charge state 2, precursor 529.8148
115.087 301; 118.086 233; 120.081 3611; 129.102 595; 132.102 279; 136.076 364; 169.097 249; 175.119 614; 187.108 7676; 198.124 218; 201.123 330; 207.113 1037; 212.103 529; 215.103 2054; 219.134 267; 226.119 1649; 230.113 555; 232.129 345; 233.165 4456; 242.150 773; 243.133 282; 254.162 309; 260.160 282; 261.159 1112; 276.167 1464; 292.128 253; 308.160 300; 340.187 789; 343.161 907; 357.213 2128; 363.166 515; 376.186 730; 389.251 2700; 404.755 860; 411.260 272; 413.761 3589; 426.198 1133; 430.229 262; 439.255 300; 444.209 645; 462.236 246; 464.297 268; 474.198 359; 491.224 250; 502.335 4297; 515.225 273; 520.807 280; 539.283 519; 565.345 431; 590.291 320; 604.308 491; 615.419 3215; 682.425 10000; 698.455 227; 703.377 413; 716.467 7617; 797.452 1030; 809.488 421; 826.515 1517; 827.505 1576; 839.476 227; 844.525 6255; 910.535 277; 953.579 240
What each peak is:
y1: 175.119
a2: 187.108
internal-QT-H2O: 212.103
b2: 215.103
internal-QT: 230.113
y2: 276.167
b3: 343.161
y3: 389.251
y7-H2O 2+: 413.761
b4-H2O: 426.198
b4: 444.209
y4: 502.335
parent-H2O 2+: 520.807
b5-H2O: 539.283
y5: 615.419
y6-H2O: 698.455
y6: 716.467
y7-H2O: 826.515
y7-NH3: 827.505
y7: 844.525
Candidates:
#1 DVQTLLLTR, near certain, 99%
Mods: none | Precursor error: +1.8 ppm | Intensity explained: 55% | Bonds covered: 7 of 8 | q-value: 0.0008 | Precursor neutral mass: 1057.615 Da | Stretches of unproven order: D1-V2

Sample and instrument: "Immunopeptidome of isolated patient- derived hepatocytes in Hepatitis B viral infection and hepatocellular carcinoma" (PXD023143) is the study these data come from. The sample material stems from Homo sapiens. Conditions of this sample: extract: HLA-I bound peptides (immunoprecipitation). No protease was added before measurement. Run on Orbitrap Fusion Lumos, fragmented with HCD.